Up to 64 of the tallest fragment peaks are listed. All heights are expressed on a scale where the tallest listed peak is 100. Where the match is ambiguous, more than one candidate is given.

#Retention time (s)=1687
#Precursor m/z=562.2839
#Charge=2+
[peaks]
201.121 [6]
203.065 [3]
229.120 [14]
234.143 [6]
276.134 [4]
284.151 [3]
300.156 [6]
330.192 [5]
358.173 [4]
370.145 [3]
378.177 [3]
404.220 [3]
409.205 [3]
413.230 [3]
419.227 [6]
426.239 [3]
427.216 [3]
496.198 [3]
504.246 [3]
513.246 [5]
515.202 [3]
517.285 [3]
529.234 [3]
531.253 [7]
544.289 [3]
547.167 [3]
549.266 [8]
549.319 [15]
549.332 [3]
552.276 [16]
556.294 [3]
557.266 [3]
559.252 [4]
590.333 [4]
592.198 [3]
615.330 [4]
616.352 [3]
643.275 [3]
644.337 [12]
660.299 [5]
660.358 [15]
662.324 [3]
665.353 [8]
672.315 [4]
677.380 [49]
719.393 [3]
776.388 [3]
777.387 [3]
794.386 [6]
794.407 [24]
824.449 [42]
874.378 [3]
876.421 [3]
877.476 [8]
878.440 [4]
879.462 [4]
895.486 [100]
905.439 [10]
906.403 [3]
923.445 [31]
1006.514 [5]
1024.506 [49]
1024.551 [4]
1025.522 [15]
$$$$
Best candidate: VTEELFSGNK
Est. probability: 99%
Not ruled out: -
PTMs: none
Molecular formula: C49H78N12O18
Error: -2.2 ppm
Explained intensity: 26%
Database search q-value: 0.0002
Protein: Fucose-1-phosphate guanylyltransferase (FPGT, O14772)
Location: 521-530
Taxon: Homo sapiens
Neutral mass: 1122.553 Da
Interpreted peaks:
m/z 201.121: b2
m/z 504.246: y9-NH3²⁺
m/z 552.276: y5
m/z 665.353: y6
m/z 776.388: y7-H2O
m/z 777.387: y7-NH3
m/z 794.407: y7
m/z 905.439: y8-H2O
m/z 906.403: y8-NH3
m/z 923.445: y8
m/z 1024.506: y9
Further peaks fit a co-eluting peptide: VEAFQTTISK/2 at m/z 562.30, with y2 234.143, b3 300.156, y5 549.319, y6 677.380, y7 824.449, y8 895.486

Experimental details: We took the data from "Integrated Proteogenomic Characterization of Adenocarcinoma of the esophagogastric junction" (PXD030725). Taxon: Homo sapiens. Tissue ground under liquid nitrogen, lysed, TCA precipitated, trypsin digested; phosphopeptides enriched by IMAC; nanoElute reversed-phase gradient, timsTOF Pro in PASEF mode. Conditions of this sample: material: esophagogastric junction tissue. Proteins were digested with trypsin.